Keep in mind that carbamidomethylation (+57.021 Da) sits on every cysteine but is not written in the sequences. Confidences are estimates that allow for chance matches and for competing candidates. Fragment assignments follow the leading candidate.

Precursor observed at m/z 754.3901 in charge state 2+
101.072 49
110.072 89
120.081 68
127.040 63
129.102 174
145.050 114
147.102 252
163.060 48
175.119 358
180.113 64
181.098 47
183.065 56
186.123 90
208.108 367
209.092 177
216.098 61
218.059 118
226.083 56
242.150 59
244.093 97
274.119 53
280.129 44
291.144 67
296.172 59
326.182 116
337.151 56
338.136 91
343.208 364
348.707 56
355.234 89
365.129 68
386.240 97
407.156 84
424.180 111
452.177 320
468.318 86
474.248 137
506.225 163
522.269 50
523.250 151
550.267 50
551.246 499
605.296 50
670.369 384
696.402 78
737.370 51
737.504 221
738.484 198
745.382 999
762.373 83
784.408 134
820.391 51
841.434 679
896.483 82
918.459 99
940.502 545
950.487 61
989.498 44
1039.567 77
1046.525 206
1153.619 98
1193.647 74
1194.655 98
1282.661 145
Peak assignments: 745.382 parent-H2O++; 841.434 y8; 940.502 y9; 551.246 b5-NH3; 670.369 y6; 208.108 b2-H2O; 343.208 y3; 175.119 y1; 452.177 b4-NH3; 209.092 b2-NH3; 1282.661 y12; 474.248 y4; 784.408 y7; 326.182 y3-NH3; 1153.619 y11; 244.093 internal EN; 338.136 b3-NH3; 1039.567 y10; 216.098 internal EN-CO; 226.083 internal EN-H2O; 337.151 b3-H2O; 820.391 b8-H2O; 550.267 b5-H2O; 101.072 a1
Assignment: QPENVVGNPVMPAR
P(correct): 0.99
Elemental formula: C64H106N20O20S; Calculated mass: 1506.7613 Da; Precursor error: +2.9 ppm; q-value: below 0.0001; Measured neutral mass: 1506.766 Da

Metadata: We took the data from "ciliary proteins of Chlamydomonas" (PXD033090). Material from Chlamydomonas reinhardtii was analysed. Recorded for this sample: strain: 21gr (CC-1690, mt+); genotype: wild type; material: cilia. The peptides result from digestion with trypsin. MS/MS on Q Exactive HF, fragmentation by HCD.